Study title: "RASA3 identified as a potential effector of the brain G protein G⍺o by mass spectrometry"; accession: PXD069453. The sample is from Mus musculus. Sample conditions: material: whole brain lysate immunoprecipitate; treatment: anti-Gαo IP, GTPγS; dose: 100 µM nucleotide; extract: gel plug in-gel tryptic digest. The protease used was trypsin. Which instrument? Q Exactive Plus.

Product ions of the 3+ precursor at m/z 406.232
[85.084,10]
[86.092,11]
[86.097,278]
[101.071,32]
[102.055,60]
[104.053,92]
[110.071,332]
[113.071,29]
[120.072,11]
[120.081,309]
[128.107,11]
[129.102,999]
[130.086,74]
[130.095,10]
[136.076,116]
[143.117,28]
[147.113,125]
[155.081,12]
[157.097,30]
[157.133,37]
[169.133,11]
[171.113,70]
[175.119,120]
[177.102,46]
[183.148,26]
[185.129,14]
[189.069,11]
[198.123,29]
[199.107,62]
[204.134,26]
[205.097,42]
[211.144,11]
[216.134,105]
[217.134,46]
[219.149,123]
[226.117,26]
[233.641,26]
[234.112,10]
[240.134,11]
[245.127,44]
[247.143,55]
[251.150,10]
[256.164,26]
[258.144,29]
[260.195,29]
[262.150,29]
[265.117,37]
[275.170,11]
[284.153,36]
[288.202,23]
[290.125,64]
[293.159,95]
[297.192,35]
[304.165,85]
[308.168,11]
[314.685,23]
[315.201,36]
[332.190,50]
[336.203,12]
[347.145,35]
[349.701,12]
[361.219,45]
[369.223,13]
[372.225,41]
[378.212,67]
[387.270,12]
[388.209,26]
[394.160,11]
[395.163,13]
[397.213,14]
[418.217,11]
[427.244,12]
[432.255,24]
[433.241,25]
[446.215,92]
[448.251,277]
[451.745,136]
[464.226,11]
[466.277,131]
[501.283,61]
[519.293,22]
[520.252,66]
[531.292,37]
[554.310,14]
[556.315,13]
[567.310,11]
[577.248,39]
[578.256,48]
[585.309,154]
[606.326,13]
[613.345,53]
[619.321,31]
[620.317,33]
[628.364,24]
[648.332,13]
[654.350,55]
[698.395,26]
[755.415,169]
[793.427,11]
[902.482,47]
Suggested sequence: SKVFGLHSVSR [99%]
Modifications: none
Chemical formula: C54H89N17O15
Calculated mass: 1215.6724 Da
Backbone bonds with an ion: 9 of 10
Protein match: Dihydropyrimidinase-related protein 1 (Crmp1, P97427)
Protein positions: 486-496
Organism: Mus musculus
Measured neutral mass: 1215.674 Da
Residues the ladder does not order: S1-K2
Peaks accounted for:
86.097,imm. L/I
110.071,imm. H
120.081,imm. F
143.117,int. GL-CO
171.113,int. GL
175.119,y_1
177.102,int. FG-CO
198.123,b_2-H2O
199.107,b_2-NH3
205.097,int. FG
216.134,b_2
219.149,int. VF-CO
245.127,y_2-NH3
247.143,int. VF
251.150,int. LH
262.150,y_2
284.153,y_5-H2O++
293.159,y_5++
297.192,b_3-H2O
304.165,int. VFG
315.201,b_3
349.701,y_6++
361.219,y_3
378.212,y_7++
448.251,y_4
451.745,y_8++
501.283,y_9++
519.293,b_5
556.315,y_10-H2O++
585.309,y_5
698.395,y_6
755.415,y_7
902.482,y_8